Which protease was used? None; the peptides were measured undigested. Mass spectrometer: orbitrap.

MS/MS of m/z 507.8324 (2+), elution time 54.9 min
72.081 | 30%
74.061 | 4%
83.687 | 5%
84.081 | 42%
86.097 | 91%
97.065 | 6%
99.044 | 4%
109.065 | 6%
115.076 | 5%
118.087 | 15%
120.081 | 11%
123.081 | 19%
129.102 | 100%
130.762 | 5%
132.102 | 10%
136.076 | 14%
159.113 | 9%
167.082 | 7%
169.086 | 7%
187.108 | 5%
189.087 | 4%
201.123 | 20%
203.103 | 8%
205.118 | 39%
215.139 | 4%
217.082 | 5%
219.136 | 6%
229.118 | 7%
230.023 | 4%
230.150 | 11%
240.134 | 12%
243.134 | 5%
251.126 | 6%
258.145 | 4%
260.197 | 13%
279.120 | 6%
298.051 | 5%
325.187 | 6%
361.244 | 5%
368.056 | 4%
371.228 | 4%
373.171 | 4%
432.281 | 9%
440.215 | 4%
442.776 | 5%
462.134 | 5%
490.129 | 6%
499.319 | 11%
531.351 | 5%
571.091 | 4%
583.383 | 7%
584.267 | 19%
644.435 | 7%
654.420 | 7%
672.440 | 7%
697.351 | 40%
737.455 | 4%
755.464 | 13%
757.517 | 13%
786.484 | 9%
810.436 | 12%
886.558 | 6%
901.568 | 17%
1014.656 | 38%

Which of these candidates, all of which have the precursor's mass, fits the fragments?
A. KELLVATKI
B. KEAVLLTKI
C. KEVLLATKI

KELLVATKI, choice A.

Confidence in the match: 99%
Fragment assignments:
y1: 132.102
y2: 260.197
y3: 361.244
y4: 432.281
y5: 531.351
y6: 644.435
y7: 757.517
y8: 886.558
b2: 258.145
b3: 371.228
b5: 583.383
b6: 654.420
b7: 755.464
b2-H2O: 240.134
b7-H2O: 737.455
a2: 230.150
precursor-NH3²⁺: 499.319
precursor: 1014.656
imm. V: 72.081
imm. T: 74.061
imm. K-NH3: 84.081
imm. L/I: 86.097